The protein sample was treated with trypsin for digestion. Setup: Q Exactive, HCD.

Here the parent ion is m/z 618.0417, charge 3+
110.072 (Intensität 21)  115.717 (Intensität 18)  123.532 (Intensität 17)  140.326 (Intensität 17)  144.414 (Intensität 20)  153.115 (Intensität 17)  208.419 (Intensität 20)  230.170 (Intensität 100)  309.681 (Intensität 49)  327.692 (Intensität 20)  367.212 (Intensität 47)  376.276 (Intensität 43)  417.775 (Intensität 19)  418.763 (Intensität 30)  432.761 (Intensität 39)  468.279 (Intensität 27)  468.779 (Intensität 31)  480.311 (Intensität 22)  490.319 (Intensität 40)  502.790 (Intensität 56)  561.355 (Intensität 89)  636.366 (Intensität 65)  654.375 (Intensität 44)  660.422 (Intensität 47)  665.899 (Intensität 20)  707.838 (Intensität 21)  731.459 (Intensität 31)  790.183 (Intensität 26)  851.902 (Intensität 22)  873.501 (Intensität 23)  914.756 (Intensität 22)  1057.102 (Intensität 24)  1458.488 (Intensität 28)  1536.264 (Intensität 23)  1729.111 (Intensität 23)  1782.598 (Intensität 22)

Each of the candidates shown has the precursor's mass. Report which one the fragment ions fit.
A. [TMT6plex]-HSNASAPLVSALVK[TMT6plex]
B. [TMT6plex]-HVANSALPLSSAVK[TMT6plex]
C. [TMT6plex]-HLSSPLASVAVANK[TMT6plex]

C, which is [TMT6plex]-HLSSPLASVAVANK[TMT6plex]. Matched b and y ions: 1 for A, 1 for B and 10 for C.

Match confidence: 0.99
Fragment assignments: 230.17 = cleaved tag | 561.36 = y3 | 636.37 = b4-H2O | 502.79 = b8-H2O(2+) | 660.42 = y4 | 367.21 = b5-H2O(2+) | 654.38 = b4 | 376.28 = y1 | 490.32 = y2 | 432.76 = b6(2+) | 731.46 = y5 | 468.78 = b7(2+) 13C | 468.28 = b7(2+) | 480.31 = b2 | 110.07 = Imm-H | 327.69 = b4(2+)